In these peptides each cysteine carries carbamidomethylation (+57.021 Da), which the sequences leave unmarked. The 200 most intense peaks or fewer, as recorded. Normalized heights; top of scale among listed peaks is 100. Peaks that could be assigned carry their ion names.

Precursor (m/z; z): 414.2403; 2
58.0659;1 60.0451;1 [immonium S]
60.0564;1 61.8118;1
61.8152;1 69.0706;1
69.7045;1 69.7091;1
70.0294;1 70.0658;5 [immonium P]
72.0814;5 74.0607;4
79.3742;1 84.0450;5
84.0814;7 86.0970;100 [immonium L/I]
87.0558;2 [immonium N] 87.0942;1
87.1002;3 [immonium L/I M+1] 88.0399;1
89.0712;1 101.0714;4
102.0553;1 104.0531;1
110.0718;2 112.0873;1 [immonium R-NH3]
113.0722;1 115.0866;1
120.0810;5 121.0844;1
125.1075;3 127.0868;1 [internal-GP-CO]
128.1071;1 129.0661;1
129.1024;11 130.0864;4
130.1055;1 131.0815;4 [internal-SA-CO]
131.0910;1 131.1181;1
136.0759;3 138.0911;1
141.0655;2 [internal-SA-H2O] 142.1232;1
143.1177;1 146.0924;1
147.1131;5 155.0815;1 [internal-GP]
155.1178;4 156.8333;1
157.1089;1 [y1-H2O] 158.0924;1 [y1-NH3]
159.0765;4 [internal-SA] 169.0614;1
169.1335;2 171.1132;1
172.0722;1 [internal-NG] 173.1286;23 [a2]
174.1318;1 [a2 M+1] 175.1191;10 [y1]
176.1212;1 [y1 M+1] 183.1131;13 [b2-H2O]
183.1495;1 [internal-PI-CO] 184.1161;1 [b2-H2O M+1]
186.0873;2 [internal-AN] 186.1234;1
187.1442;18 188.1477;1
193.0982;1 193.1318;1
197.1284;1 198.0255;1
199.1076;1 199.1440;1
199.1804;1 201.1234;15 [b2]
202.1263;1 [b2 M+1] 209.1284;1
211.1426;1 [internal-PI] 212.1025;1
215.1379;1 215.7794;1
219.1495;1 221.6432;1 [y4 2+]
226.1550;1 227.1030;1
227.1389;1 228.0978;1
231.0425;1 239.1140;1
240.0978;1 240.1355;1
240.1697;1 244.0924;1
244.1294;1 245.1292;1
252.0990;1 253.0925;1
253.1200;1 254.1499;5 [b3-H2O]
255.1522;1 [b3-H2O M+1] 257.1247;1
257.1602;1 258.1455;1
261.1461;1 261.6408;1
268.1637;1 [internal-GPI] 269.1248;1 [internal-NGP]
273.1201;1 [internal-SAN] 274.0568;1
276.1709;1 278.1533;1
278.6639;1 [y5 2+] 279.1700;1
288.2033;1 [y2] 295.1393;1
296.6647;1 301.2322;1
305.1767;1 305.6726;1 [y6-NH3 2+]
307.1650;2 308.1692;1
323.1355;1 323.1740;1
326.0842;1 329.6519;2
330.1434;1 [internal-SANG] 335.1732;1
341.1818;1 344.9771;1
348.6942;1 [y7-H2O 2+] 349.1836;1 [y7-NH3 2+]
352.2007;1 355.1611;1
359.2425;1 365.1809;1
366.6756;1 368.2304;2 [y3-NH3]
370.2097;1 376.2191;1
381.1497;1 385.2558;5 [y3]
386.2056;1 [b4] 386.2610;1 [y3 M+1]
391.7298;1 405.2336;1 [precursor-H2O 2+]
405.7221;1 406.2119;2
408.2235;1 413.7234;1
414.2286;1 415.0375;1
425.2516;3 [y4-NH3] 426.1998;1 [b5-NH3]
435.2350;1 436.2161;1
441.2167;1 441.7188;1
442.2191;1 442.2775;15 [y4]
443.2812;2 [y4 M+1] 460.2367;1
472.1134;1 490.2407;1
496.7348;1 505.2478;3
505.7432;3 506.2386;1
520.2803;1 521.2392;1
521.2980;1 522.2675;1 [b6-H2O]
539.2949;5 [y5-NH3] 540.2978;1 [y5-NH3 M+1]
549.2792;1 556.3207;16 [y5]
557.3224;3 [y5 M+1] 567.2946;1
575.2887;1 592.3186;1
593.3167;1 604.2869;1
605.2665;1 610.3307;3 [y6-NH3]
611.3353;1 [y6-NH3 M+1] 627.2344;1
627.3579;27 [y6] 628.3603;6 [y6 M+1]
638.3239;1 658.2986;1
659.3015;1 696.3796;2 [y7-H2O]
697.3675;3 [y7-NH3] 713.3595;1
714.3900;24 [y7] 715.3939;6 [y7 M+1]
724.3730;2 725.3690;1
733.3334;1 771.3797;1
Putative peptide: LSANGPIR 99%
PTMs: none
Formula: C35H62N12O11
Theoretical neutral mass: 826.4661 Da
Precursor mass error: -0.1 ppm
Intensity explained: 66%
Bonds covered: 7 of 7
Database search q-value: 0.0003
Source protein: alpha-L-rhamnosidase (PBR_1225, D8DV25)
Probably mixed in: TIQQIHDAGMK, charge 3, m/z 414.55; its peaks: 147.11 (y1), 215.14 (b2), 278.15 (y2), 335.17 (y3), 406.21 (y4), 521.24 (y5), 658.30 (y6), 771.38 (y7)

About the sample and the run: Derived from Segatella baroniae B14. Conditions of this sample: strain: B14; material: cells; medium: M2-B. Digestion of the proteins employed trypsin. Instrument: Q Exactive HF (fragmentation by HCD).